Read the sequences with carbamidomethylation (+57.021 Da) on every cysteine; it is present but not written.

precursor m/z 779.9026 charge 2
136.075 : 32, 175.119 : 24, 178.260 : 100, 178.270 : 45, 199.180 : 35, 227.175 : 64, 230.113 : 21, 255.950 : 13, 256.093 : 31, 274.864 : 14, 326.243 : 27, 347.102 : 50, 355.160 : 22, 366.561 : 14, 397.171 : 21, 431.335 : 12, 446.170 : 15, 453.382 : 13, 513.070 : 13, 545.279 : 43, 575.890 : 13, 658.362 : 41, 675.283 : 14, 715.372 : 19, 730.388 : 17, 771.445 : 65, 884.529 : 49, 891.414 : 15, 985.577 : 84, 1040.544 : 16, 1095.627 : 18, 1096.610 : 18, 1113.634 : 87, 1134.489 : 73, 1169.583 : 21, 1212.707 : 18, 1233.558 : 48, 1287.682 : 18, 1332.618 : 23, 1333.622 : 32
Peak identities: 175.119 is y1, 199.180 is int. LL-CO, 227.175 is int. LL, 230.113 is int. QT, 347.102 is b3, 446.170 is b4, 545.279 is y4, 658.362 is y5, 771.445 is y6, 884.529 is y7, 985.577 is y8, 1095.627 is y9-H2O, 1096.610 is y9-NH3, 1113.634 is y9, 1212.707 is y10
Proposed sequence: ADCVQTLLLNQQR, probability 99%
Modified residues: only the fixed ones | Chemical formula: C64H111N21O22S | Theoretical neutral mass: 1557.7933 Da | Precursor mass error: -1.7 ppm | Bond coverage: 8 of 12 | From protein: Serotransferrin (TF, A0A8I5MY54) | Protein positions: 803-815 | Neutral mass: 1557.791 Da | Order not fixed by the main ion series: A1-C3, N10-Q12

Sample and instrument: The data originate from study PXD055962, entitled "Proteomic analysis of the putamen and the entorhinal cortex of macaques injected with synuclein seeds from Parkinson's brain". Putamen and entorhinal cortex patches lysed in RIPA; 5 µg protein short SDS-PAGE, in-gel trypsin digestion, peptide extraction; label-free LC-MS/MS on Orbitrap Fusion Lumos. Conditions of this sample: organism: Papio (baboon). The protease here was trypsin. Fragmentation: HCD; instrument: Orbitrap Fusion Lumos.